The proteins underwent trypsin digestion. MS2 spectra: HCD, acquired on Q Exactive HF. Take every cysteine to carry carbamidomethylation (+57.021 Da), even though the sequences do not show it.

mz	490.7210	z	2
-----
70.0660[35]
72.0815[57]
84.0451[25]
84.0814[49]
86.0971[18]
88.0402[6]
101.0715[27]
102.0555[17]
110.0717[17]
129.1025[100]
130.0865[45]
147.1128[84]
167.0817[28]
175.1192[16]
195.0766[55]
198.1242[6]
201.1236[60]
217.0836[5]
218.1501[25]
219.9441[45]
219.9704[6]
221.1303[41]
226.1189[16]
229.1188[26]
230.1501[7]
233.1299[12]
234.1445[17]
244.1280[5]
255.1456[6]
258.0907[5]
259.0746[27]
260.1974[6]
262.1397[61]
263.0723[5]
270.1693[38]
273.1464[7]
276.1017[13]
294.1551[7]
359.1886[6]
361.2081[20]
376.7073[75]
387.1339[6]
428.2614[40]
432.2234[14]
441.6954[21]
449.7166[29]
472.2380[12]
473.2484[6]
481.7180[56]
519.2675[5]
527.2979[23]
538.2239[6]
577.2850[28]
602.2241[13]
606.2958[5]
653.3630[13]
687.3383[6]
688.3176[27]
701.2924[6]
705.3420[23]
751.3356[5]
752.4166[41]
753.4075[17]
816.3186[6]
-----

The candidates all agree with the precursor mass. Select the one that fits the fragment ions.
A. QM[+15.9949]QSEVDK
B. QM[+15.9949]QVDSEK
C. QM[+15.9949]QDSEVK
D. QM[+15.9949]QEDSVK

Answer: A (QM[+15.9949]QSEVDK). Looking at matched b and y ions, we get 6 for A, 4 for B, 4 for C and 4 for D.

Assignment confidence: 0.99
Fragment matches:
- 72.0815: V immonium
- 84.0451: E-H2O immonium
- 84.0814: K-NH3 immonium
- 88.0402: D immonium
- 101.0715: a1
- 102.0555: E immonium
- 129.1025: y1-H2O
- 130.0865: y1-NH3
- 147.1128: y1
- 244.1280: y2-H2O
- 258.0907: b2-H2O
- 259.0746: b2-NH3
- 262.1397: y2
- 276.1017: b2
- 361.2081: y3
- 387.1339: b3-NH3
- 472.2380: y4-H2O
- 481.7180: p-H2O^2+
- 577.2850: y5
- 602.2241: b5-H2O
- 688.3176: y6-NH3
- 701.2924: b6-H2O
- 705.3420: y6
- 816.3186: b7-H2O